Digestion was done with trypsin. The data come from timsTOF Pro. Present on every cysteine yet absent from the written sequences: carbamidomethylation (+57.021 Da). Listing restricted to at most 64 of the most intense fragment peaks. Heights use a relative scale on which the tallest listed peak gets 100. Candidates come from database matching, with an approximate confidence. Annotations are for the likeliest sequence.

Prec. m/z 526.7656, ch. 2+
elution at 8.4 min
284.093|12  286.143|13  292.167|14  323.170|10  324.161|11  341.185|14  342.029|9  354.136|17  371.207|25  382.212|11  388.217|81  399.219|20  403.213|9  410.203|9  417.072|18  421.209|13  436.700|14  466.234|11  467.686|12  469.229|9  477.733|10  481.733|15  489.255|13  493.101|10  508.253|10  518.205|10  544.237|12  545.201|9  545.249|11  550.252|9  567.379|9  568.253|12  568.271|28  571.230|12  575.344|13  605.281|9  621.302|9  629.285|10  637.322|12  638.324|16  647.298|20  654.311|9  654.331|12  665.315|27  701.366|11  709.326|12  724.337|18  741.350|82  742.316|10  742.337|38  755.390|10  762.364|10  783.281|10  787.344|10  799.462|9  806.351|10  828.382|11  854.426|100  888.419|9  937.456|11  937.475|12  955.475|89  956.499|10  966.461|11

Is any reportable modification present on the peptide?
Nope.

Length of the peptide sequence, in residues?
Residue count: 10.

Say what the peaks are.
324.16 [b6-18(2+)], 354.14 [internal SEH], 388.22 [y4], 399.22 [b4], 410.20 [b8(2+)], 469.23 [y9-18(2+)], 508.25 [y5-17], 637.32 [a6], 647.30 [b6-18], 654.31 [y6], 665.32 [b6], 741.35 [y7], 762.36 [b7], 854.43 [y8], 888.42 [b9-18], 937.48 [y9-18], 955.48 [y9]

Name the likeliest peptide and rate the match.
{"PTISEHPGSK": "almost certain"}

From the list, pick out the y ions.
y4, y6, y7, y8 and y9.

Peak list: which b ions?
b4, b6, b7 and b8.

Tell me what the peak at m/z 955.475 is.
m/z 955.475 = y9; the last 9 residues (TISEHPGSK), charge 1+.

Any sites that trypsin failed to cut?
Zero.